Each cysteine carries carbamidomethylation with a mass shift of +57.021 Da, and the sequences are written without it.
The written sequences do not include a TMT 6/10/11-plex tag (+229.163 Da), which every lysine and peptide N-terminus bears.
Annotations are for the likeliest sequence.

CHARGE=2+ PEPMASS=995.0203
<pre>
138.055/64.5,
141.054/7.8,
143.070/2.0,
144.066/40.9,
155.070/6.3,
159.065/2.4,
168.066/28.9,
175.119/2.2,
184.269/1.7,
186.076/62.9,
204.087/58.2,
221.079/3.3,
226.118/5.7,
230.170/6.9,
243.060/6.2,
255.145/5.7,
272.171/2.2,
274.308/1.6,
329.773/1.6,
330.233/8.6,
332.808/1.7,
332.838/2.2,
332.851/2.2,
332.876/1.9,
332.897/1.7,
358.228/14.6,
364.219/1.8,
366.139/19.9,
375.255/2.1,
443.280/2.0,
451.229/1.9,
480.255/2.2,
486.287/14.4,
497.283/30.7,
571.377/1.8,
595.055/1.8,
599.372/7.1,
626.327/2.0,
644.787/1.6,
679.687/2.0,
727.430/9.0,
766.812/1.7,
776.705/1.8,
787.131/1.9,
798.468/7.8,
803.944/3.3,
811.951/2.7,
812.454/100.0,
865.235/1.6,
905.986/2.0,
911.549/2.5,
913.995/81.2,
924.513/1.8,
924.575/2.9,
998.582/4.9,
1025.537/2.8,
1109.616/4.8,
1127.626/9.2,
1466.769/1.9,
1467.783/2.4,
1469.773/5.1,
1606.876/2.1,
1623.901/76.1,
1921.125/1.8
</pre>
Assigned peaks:
138.06 HexNAc fragment oxonium
144.07 HexNAc fragment oxonium
168.07 HexNAc-2H2O oxonium
175.12 y1
186.08 HexNAc-H2O oxonium
204.09 HexNAc oxonium
226.12 PQ internal
230.17 tag ion
255.15 y2-NH3
272.17 y2
330.23 a1
358.23 b1
366.14 HexHexNAc oxonium
480.26 y4-NH3
486.29 b2
497.28 y4
571.38 a3
599.37 b3
626.33 y5
727.43 b4
798.47 b5
812.45 Y0(2+)
911.55 b6
914.00 Y1(2+)
998.58 b7
1025.54 y9
1109.62 b8-H2O
1127.63 b8
1623.90 Y0
Candidate: QQLQALS[Glycan:O-HexNAc1Hex1]EPQPR
Posterior probability: 90%
Lower-ranked matches: n/a
Elemental formula: C81[13C]4H142N21[15N]O32 | Precursor error: -0.2 ppm | From protein: Golgi membrane protein 1 (GOLM1, Q8NBJ4) | Protein positions: 198-209 | Measured neutral mass: 1988.026 Da | Order taken from the database: P9-Q10

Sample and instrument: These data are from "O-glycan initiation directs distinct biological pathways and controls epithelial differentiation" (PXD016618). Organism: Homo sapiens. Reduction, alkylation, tryptic digestion, neuraminidase desialylation, TMT10plex labelling of wild type and GALNT1/2/3 knockout clones, Jacalin lectin weak affinity enrichment, high pH fractionation; nanoLC on Orbitrap Fusion with HCD/ETD fragmentation. Protease used: trypsin.